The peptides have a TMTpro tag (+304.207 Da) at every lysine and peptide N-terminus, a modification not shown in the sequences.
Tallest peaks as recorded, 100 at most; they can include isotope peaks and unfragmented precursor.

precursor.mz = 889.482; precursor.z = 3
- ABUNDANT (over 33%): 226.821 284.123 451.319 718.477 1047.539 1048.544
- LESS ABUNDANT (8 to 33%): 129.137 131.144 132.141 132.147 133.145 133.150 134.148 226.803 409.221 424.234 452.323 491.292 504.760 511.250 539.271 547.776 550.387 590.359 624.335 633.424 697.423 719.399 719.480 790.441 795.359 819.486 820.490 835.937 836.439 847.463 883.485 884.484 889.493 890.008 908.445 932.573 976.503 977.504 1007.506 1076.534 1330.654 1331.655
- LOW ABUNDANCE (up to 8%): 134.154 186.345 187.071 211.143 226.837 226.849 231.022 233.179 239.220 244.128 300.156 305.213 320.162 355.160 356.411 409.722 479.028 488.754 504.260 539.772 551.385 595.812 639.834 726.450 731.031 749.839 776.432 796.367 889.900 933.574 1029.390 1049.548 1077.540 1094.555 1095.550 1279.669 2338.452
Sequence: WVEAGEAPADINLLGEM(ox)VK (0.99)
Modifications: oxidation on M17
Calculated monoisotopic mass: 2665.4282 Da
Backbone bonds with an ion: 12 of 18
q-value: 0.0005
Precursor neutral mass: 2665.424 Da
Ion assignments: 451.319 y1 +K; 550.387 y2 +V; 697.423 y3 +M(ox); 883.485 y5 +GE; 491.292 b1 +W; 590.359 b2 +V; 719.399 b3 +E; 790.441 b4 +A; 847.463 b5 +G; 976.503 b6 +E; 1047.539 b7 +A; 1330.654 b10 +PAD; 633.424 y3-CH4SO; 819.486 y5-CH4SO; 932.573 y6-CH4SO; 284.123 int PAD; 300.156 int VEA; 355.160 int GEAP; 511.250 int PADIN; 624.335 int PADINL; 305.213 whole tag; 129.137 reporter; 131.144 reporter; 132.141 reporter; 132.147 reporter; 133.145 reporter; 133.150 reporter; 134.148 reporter; 134.154 reporter; 452.323 y1 isotope; 820.490 y5-CH4SO isotope; 884.484 y5 isotope; 933.574 y6-CH4SO isotope; 977.504 b6 isotope; 1048.544 b7 isotope; 1049.548 b7 2nd isotope; 1331.655 b10 isotope

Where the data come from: The peptides come from proteins digested with trypsin. Instrument: Orbitrap Fusion Lumos.